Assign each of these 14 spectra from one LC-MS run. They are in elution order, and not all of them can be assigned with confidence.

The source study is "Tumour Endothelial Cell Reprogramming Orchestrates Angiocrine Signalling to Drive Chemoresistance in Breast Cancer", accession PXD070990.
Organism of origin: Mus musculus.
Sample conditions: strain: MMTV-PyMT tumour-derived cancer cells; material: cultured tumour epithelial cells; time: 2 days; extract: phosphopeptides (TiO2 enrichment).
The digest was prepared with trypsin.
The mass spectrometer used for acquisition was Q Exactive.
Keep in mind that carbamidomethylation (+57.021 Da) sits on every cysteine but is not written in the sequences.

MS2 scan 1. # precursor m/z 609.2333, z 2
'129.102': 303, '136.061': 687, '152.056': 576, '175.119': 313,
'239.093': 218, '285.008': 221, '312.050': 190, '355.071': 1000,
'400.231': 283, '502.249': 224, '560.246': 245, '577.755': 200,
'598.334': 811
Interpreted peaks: 175.119 (y1) | 400.231 (y3) | 598.334 (y5) | 560.246 (precursor-H3PO4^2)
Rank 1: S[Phospho]PTSS[Phospho]PTPQR
Reliability: possible, 60%
Other candidates: S[Phospho]PTS[Phospho]SPTPQR, unlikely, 10%; SPTS[Phospho]S[Phospho]PTPQR, unlikely, 5%; S[Phospho]PT[Phospho]SSPTPQR, unlikely, 5%
The site of the modification is ambiguous.

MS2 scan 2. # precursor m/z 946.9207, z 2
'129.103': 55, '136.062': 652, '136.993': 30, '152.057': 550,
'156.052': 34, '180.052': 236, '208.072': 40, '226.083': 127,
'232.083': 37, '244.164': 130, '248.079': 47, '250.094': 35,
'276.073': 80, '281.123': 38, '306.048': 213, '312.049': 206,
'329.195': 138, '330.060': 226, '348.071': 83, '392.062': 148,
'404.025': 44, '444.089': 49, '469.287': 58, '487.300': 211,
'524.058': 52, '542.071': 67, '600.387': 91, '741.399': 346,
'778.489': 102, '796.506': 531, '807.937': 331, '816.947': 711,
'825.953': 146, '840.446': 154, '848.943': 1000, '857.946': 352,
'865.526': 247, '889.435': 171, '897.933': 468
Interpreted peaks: 244.164 (y2) | 487.300 (y4) | 600.387 (y5) | 796.506 (y7) | 129.103 (y1-H2O) | 469.287 (y4-H2O) | 778.489 (y7-H2O) | 865.526 (y8-H3PO4) | 897.933 (precursor-H3PO4^2)
Rank 1: T[Phospho]NTM[Oxidation]NGSKS[Phospho]PVISRPK
Reliability: possible, 45%
Other candidates: TNTM[Oxidation]NGS[Phospho]KS[Phospho]PVISRPK, unlikely, 20%; TNT[Phospho]M[Oxidation]NGSKS[Phospho]PVISRPK, unlikely, 20%
The site of the modification is ambiguous.

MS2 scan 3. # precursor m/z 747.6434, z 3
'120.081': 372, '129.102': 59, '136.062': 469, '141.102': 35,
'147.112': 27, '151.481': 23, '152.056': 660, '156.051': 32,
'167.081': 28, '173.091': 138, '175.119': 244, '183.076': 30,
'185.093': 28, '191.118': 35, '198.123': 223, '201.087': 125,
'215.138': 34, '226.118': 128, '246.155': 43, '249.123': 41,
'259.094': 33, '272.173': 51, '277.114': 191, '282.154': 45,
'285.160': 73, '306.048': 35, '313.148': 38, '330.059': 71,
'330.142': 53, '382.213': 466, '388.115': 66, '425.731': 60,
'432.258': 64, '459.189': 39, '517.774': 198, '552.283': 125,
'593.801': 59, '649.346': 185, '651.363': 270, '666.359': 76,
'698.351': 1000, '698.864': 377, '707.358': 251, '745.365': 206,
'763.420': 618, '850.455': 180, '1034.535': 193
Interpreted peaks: 175.119 (y1) | 246.155 (y2) | 432.258 (y4) | 285.160 (y5^2) | 666.359 (y6) | 763.420 (y7) | 382.213 (y7^2) | 850.455 (y8) | 425.731 (y8^2) | 1034.535 (y10) | 517.774 (y10^2) | 201.087 (b2) | 552.283 (y5-NH3) | 649.346 (y6-NH3) | 183.076 (b2-H2O) | 330.142 (b3-H2O) | 459.189 (b4-H2O) | 173.091 (a2) | 167.081 (int(PS-H2O)) | 185.093 (int(PS)) | 259.094 (int(EE)) | 120.081 (immonium F)
Rank 1: EAFEEM[Oxidation]EGTS[Phospho]PSSPPHSVAR
Reliability: probable, 90%
Other candidates: nothing close
Chemical formula: C90H138N25O38PS | Error: -0.4 ppm

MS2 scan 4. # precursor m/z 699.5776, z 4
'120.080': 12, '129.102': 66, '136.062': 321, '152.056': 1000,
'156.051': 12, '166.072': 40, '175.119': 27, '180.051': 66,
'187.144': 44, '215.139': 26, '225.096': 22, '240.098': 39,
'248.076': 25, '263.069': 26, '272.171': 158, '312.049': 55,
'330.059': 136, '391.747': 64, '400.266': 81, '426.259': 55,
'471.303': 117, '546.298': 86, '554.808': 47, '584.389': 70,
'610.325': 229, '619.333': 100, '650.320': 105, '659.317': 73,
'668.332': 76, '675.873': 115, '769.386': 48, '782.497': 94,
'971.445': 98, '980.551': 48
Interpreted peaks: 175.119 (y1) | 272.171 (y2) | 400.266 (y3) | 471.303 (y4) | 584.389 (y5) | 782.497 (y7) | 391.747 (y7^2) | 668.332 (b7) | 769.386 (b8) | 971.445 (b10) | 426.259 (y8-H3PO4^2) | 980.551 (y9-H3PO4) | 554.808 (y10-H3PO4^2) | 619.333 (y11-H3PO4^2) | 659.317 (y11-H2O^2) | 675.873 (y12-H3PO4^2) | 650.320 (b7-H2O)
Rank 1: SGISHSVTSDM[Oxidation]QTIEQES[Phospho]PTLAKPR
Reliability: confident, 99%
Other candidates: nothing close
Chemical formula: C112H188N33O46PS | Error: -1.1 ppm

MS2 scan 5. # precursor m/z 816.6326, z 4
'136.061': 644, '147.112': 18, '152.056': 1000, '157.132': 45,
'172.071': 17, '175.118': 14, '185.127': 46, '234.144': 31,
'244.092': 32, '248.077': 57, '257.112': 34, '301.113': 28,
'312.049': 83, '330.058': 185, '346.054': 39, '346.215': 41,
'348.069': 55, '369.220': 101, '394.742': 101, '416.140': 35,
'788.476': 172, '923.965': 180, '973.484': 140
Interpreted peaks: 175.118 (y1) | 369.220 (y3) | 346.215 (y6^2) | 788.476 (y7) | 394.742 (y7^2) | 185.127 (b2) | 923.965 (y17-H3PO4^2) | 157.132 (a2) | 244.092 (int(ADG)) | 301.113 (int(GNE)) | 416.140 (int(DGNE))
Rank 1: IADGNEITTGTM[Oxidation]VSSIDSEKQDS[Phospho]PPPKPPR
Reliability: unlikely, 30%
Other candidates: IADGNEITTGTM[Oxidation]VSS[Phospho]IDSEKQDSPPPKPPR, unlikely, 10%; IADGNEITTGTM[Oxidation]VSSIDS[Phospho]EKQDSPPPKPPR, unlikely, 10%; IADGNEITTGTM[Oxidation]VS[Phospho]SIDSEKQDSPPPKPPR, unlikely, 10%
The site of the modification is ambiguous.

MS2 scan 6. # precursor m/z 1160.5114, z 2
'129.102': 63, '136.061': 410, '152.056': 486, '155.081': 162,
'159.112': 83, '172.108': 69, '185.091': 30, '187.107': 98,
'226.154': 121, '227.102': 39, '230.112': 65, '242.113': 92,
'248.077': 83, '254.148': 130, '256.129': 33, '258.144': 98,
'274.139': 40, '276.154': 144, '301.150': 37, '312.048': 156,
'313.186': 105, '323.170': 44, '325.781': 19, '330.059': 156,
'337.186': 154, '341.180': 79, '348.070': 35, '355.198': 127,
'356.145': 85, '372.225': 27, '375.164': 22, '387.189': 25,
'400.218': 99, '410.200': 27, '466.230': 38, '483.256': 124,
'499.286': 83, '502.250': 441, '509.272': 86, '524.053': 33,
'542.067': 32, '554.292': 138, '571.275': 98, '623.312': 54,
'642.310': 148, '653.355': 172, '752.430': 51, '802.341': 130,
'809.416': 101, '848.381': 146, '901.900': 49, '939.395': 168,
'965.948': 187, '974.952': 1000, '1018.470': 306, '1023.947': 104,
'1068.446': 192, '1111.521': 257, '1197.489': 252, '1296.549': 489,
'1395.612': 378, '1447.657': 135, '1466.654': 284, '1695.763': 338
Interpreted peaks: 276.154 (y2) | 502.250 (y4) | 1023.947 (y18^2) | 187.107 (b2) | 274.139 (b3) | 129.102 (y1-H2O) | 258.144 (y2-H2O) | 387.189 (y3-H2O) | 571.275 (y5-H3PO4) | 642.310 (y6-H3PO4) | 802.341 (y7-H3PO4) | 939.395 (y8-H3PO4) | 1068.446 (y9-H3PO4) | 1197.489 (y10-H3PO4) | 1296.549 (y11-H3PO4) | 1395.612 (y12-H3PO4) | 1466.654 (y13-H3PO4) | 1695.763 (y15-H3PO4) | 848.381 (y15-H3PO4^2) | 974.952 (y18-H3PO4^2) | 1018.470 (y19-H3PO4^2) | 256.129 (b3-H2O) | 410.200 (b5-H2O) | 509.272 (b6-H2O) | 809.416 (b9-H2O) | 159.112 (a2) | 1111.521 (precursor-H3PO4^2) | 155.081 (int(PG)) | 185.091 (int(SP)) | 227.102 (int(PE)) | 230.112 (int(TQ)) | 242.113 (int(SPG)) | 254.148 (int(PGV)) | 301.150 (int(TQA)) | 341.180 (int(VSPG)) | 355.198 (int(PGVT)) | 356.145 (int(PEE)) | 400.218 (int(VTQA)) | 483.256 (int(PGVTQ)) | 554.292 (int(PGVTQA))
Rank 1: SVSPGVTQAVVEEHCAS[Phospho]PEEK
Reliability: confident, 99%
Other candidates: nothing close
Chemical formula: C93H151N26O39PS | Error: -0.3 ppm

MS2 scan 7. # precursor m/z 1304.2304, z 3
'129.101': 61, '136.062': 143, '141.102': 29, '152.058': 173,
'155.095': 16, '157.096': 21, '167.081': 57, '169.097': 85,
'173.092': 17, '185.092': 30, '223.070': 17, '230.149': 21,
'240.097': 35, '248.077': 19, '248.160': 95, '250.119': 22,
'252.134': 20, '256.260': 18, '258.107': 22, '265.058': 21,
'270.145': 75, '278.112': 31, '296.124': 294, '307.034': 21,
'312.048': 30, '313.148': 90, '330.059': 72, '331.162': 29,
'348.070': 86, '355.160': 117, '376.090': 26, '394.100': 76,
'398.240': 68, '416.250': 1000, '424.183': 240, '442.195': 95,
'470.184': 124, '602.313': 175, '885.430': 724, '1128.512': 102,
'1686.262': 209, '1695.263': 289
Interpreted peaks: 248.160 (y2) | 416.250 (y4) | 602.313 (y6) | 885.430 (y9) | 1128.512 (y12) | 1695.263 (y36^2) | 265.058 (b2) | 394.100 (b3) | 129.101 (y1-H2O) | 230.149 (y2-H2O) | 398.240 (y4-H2O) | 1686.262 (y36-H2O^2) | 167.081 (b2-H3PO4) | 296.124 (b3-H3PO4) | 376.090 (b3-H2O) | 424.183 (b4-H3PO4) | 141.102 (int(PA-CO)) | 157.096 (int(PS-CO)) | 169.097 (int(PA)) | 173.092 (int(AT)) | 185.092 (int(PS)) | 240.097 (int(EQ-H2O)) | 252.134 (int(PAT-H2O)) | 258.107 (int(EQ)) | 270.145 (int(PAT)) | 355.160 (int(PEQ)) | 470.184 (int(PADAD))
Rank 1: S[Phospho]PEQPAESDTPSELELSGHGPAAEASGAAGDPADADPATK
Reliability: possible, 60%
Other candidates: nothing close

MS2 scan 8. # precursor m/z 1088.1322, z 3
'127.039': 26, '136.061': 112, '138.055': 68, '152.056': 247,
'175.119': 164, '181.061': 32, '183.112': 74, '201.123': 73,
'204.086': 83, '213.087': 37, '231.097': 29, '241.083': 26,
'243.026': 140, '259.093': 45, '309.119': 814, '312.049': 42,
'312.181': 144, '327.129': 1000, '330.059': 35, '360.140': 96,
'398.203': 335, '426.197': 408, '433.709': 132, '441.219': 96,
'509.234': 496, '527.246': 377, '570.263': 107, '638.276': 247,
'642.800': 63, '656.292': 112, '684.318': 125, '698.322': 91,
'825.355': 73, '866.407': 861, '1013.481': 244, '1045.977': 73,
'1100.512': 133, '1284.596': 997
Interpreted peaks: 175.119 (y1) | 312.181 (y2) | 441.219 (y3) | 570.263 (y4) | 698.322 (y5) | 866.407 (y7) | 433.709 (y7^2) | 1013.481 (y8) | 1100.512 (y9) | 1284.596 (y11) | 642.800 (y11^2) | 825.355 (y14^2) | 327.129 (b3) | 426.197 (b4) | 527.246 (b5) | 656.292 (b6) | 684.318 (y12-H3PO4^2) | 181.061 (b2-H2O) | 309.119 (b3-H2O) | 509.234 (b5-H2O) | 638.276 (b6-H2O) | 398.203 (a4) | 183.112 (int(VT-H2O)) | 201.123 (int(VT)) | 213.087 (int(TE-H2O)) | 231.097 (int(TE)) | 241.083 (int(EE-H2O)) | 259.093 (int(EE)) | 360.140 (int(TEE))
Rank 1: [Gln->pyro-Glu]-QSQVTEEEAAAAQTEGPST[Phospho]PSSFPAQEEHR
Reliability: probable, 90%
Other candidates: [Gln->pyro-Glu]-QSQVTEEEAAAAQTEGPS[Phospho]TPSSFPAQEEHR, unlikely, 5%
The site of the modification is ambiguous.
Chemical formula: C132H201N38O57P | Error: +0.4 ppm

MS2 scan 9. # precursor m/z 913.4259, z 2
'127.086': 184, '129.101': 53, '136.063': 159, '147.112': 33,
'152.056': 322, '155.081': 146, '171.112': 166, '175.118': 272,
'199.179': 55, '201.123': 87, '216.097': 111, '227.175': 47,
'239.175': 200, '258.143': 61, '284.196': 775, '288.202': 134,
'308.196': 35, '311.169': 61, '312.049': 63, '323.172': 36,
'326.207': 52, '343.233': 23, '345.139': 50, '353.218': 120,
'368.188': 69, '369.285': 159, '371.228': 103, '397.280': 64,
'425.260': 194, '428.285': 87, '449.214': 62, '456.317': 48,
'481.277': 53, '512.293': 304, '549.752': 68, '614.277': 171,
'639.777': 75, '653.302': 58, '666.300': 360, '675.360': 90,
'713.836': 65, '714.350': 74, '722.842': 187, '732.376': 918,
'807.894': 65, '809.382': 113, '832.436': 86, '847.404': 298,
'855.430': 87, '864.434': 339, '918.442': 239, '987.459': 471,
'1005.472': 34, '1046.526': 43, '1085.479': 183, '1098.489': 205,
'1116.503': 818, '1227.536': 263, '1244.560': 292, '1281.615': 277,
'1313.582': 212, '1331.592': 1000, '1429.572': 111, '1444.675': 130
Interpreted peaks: 175.118 (y1) | 288.202 (y2) | 425.260 (y3) | 512.293 (y4) | 675.360 (y5) | 732.376 (y6) | 847.404 (y7) | 918.442 (y8) | 1429.572 (y12) | 171.112 (b2) | 284.196 (b3) | 397.280 (b4) | 987.459 (y9-H3PO4) | 1116.503 (y10-H3PO4) | 1244.560 (y11-H3PO4) | 1331.592 (y12-H3PO4) | 666.300 (y12-H3PO4^2) | 1444.675 (y13-H3PO4) | 722.842 (y13-H3PO4^2) | 807.894 (y15-H3PO4^2) | 369.285 (a4) | 864.434 (precursor-H3PO4^2) | 199.179 (int(LL-CO)) | 201.123 (int(LS)) | 216.097 (int(SQ)) | 227.175 (int(LL)) | 345.139 (int(SQE)) | 371.228 (int(GLLS))
Rank 1: LGLLSQES[Phospho]ADGYSHLR
Reliability: confident, 99%
Other candidates: nothing close
Chemical formula: C75H121N22O29P | Error: -1.9 ppm

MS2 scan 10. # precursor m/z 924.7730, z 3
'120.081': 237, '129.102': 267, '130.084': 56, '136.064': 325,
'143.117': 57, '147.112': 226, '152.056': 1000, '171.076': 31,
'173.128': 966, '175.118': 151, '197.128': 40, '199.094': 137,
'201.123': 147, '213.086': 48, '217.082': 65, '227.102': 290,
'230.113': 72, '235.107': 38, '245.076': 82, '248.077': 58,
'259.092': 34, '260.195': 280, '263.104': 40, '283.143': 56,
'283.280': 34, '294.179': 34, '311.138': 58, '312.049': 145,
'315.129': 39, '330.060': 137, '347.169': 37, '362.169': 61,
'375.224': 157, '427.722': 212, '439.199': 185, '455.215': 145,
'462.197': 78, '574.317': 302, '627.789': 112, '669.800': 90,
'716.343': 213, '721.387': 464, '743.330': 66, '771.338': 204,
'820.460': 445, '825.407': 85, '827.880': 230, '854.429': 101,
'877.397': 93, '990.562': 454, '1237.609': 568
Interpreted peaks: 147.112 (y1) | 260.195 (y2) | 375.224 (y3) | 574.317 (y5) | 721.387 (y6) | 820.460 (y7) | 990.562 (y9) | 201.123 (b2) | 129.102 (y1-H2O) | 130.084 (y1-NH3) | 1237.609 (y22-H3PO4^2) | 455.215 (b8-NH3^2) | 173.128 (a2) | 227.102 (int(PE)) | 315.129 (int(AQD)) | 347.169 (int(FAQ)) | 462.197 (int(FAQD)) | 120.081 (immonium F)
Rank 1: SLPELDRDKSDS[Phospho]ETEGLVFAQDLK
Reliability: possible, 40%
Other candidates: SLPELDRDKS[Phospho]DSETEGLVFAQDLK, possible, 40%; SLPELDRDKSDSET[Phospho]EGLVFAQDLK, unlikely, 10%
The site of the modification is ambiguous.

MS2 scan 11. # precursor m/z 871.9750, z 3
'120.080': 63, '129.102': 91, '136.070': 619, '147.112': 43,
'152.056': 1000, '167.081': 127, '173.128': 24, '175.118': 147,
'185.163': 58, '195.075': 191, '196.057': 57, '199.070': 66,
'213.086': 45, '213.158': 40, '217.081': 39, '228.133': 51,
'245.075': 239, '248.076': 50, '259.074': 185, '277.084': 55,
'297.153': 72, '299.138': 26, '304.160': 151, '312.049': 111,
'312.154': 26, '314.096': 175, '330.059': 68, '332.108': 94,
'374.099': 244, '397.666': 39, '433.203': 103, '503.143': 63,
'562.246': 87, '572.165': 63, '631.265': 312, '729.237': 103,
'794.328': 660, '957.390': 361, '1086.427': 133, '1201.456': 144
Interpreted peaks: 175.118 (y1) | 304.160 (y2) | 433.203 (y3) | 562.246 (y4) | 729.237 (y5) | 277.084 (b2) | 631.265 (y5-H3PO4) | 794.328 (y6-H3PO4) | 397.666 (y6-H3PO4^2) | 957.390 (y7-H3PO4) | 1086.427 (y8-H3PO4) | 1201.456 (y9-H3PO4) | 213.086 (b2-CH4SO) | 259.074 (b2-H2O) | 374.099 (b3-H2O) | 503.143 (b4-H2O) | 199.070 (int(SE-H2O)) | 217.081 (int(SE)) | 228.133 (int(NL)) | 245.075 (int(DE)) | 314.096 (int(SED-H2O)) | 332.108 (int(SED))
Rank 1: EM[Oxidation]DES[Phospho]LANLSEDEYYS[Phospho]EEER
Reliability: possible, 60%
Other candidates: EM[Oxidation]DESLANLS[Phospho]EDEYYS[Phospho]EEER, unlikely, 35%
The site of the modification is ambiguous.

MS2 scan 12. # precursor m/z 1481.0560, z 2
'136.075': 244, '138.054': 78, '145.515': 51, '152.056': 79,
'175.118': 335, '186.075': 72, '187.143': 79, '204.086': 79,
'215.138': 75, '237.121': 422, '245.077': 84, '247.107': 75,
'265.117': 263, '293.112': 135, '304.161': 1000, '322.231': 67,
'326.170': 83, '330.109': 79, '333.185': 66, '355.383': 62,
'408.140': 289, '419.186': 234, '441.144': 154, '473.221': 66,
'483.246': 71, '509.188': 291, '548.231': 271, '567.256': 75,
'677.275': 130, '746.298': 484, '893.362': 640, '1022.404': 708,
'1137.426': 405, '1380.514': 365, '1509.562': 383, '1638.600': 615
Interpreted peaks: 175.118 (y1) | 304.161 (y2) | 419.186 (y3) | 548.231 (y4) | 677.275 (y5) | 265.117 (b2) | 509.188 (b4) | 746.298 (y6-H3PO4) | 893.362 (y7-H3PO4) | 1022.404 (y8-H3PO4) | 1137.426 (y9-H3PO4) | 1380.514 (y11-H3PO4) | 1509.562 (y12-H3PO4) | 1638.600 (y13-H3PO4) | 247.107 (b2-H2O) | 237.121 (a2) | 187.143 (int(TL-CO)) | 215.138 (int(TL)) | 245.077 (int(ED)) | 293.112 (int(YE)) | 408.140 (int(YED)) | 473.221 (int(TLEE)) | 136.075 (immonium Y)
Rank 1: TYEDMTLEELEENEDEFS[Phospho]EEDER
Reliability: confident, 99%
Other candidates: nothing close
Chemical formula: C118H174N27O58PS | Error: +0.7 ppm

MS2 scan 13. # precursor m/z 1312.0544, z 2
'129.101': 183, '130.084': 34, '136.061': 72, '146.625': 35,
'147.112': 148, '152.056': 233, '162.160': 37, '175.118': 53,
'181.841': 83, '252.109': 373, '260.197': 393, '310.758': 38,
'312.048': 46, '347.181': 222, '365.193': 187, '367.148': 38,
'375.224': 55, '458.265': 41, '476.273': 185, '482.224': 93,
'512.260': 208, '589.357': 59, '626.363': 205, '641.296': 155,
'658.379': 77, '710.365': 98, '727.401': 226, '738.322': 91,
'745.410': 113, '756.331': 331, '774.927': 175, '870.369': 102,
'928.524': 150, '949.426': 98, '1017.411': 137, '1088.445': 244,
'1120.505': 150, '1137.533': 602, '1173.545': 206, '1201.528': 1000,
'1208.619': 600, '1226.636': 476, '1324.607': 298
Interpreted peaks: 147.112 (y1) | 260.197 (y2) | 375.224 (y3) | 476.273 (y4) | 589.357 (y5) | 252.109 (b2) | 365.193 (b3) | 512.260 (b4) | 756.331 (b6) | 870.369 (b7) | 1017.411 (b8) | 1088.445 (b9) | 1201.528 (b10) | 129.101 (y1-H2O) | 130.084 (y1-NH3) | 458.265 (y4-H2O) | 658.379 (y6-H3PO4) | 745.410 (y7-H3PO4) | 1324.607 (y12-H3PO4) | 347.181 (b3-H2O) | 738.322 (b6-H2O) | 1137.533 (b10-CH4SO)
Rank 1: HNLFEDNM[Oxidation]ALPS[Phospho]ESVSS[Phospho]LTDLK
Reliability: unlikely, 35%
Other candidates: HNLFEDNM[Oxidation]ALPS[Phospho]ESVS[Phospho]SLTDLK, unlikely, 25%; HNLFEDNM[Oxidation]ALPSES[Phospho]VSS[Phospho]LTDLK, unlikely, 20%; HNLFEDNM[Oxidation]ALPSES[Phospho]VS[Phospho]SLTDLK, unlikely, 10%
The site of the modification is ambiguous.

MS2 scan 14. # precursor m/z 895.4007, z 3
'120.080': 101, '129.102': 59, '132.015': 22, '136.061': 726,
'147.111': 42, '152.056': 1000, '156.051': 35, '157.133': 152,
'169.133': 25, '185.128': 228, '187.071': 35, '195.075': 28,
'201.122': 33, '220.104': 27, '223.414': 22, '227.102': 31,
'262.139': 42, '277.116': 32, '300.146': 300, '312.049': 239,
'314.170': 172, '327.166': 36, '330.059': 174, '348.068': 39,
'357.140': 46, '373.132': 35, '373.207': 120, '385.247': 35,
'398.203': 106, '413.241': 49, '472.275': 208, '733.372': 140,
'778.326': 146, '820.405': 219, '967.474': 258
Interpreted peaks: 147.111 (y1) | 262.139 (y2) | 472.275 (y4) | 733.372 (y7) | 820.405 (y8) | 967.474 (y9) | 187.071 (b2) | 413.241 (b4) | 129.102 (y1-H2O) | 778.326 (y15-H2O^2) | 373.132 (int(DQE)) | 120.080 (immonium F)
Rank 1: EGLLPASDQEAGGPS[Phospho]DIFSSSSPLDK
Reliability: possible, 50%
Other candidates: EGLLPAS[Phospho]DQEAGGPSDIFSSSSPLDK, possible, 40%
The site of the modification is ambiguous.